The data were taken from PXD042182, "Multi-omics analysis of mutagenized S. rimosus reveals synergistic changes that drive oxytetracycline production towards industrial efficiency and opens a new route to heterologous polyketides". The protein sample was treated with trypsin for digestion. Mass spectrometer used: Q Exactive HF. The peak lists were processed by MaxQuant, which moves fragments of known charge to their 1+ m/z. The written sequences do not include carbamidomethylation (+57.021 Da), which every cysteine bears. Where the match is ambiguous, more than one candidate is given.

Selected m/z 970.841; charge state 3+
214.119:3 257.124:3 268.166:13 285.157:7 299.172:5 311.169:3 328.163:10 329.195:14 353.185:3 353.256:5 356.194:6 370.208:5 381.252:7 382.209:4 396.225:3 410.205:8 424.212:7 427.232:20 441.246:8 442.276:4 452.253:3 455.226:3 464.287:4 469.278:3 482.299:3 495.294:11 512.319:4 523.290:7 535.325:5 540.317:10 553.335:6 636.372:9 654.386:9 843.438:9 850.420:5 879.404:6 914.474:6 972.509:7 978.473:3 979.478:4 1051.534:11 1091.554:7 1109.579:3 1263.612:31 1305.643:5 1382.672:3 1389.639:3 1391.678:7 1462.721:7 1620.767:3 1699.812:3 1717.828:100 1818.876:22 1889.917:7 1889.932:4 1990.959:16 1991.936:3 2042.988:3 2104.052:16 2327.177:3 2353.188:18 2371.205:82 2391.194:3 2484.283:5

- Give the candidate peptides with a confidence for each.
  1. AAVNALPGLLTATPGTAQPDHAGGTGEIPGR (0.99)

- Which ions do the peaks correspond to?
  VN internal at 214.119; LPG internal at 268.166; AVN internal at 285.157; NAL internal at 299.172; y(3) at 329.195; b(4) at 356.194; LPGL internal at 381.252; NALP internal at 396.225; b(5)-NH3 at 410.205; b(5) at 427.232; y(4) at 442.276; PGTAQ internal at 455.226; PGLLT internal at 482.299; a(6) at 512.319; b(6)-NH3 at 523.290; b(6) at 540.317; PGLLTA internal at 553.335; y(9) at 843.438; y(18)-H2O^2 at 850.420; y(10) at 914.474; y(11) at 1051.534; y(13) at 1263.612; y(14) at 1391.678; y(15) at 1462.721; y(17) at 1620.767; y(18)-H2O at 1699.812; y(18) at 1717.828; y(19) at 1818.876; y(20) at 1889.917; y(21) at 1990.959; y(22) at 2104.052; y(25)-H2O at 2353.188; y(25) at 2371.205; y(26) at 2484.283

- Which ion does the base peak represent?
  That's y(18) at m/z 1717.828, in other words the last 18 residues (PGTAQPDHAGGTGEIPGR), charge 1+.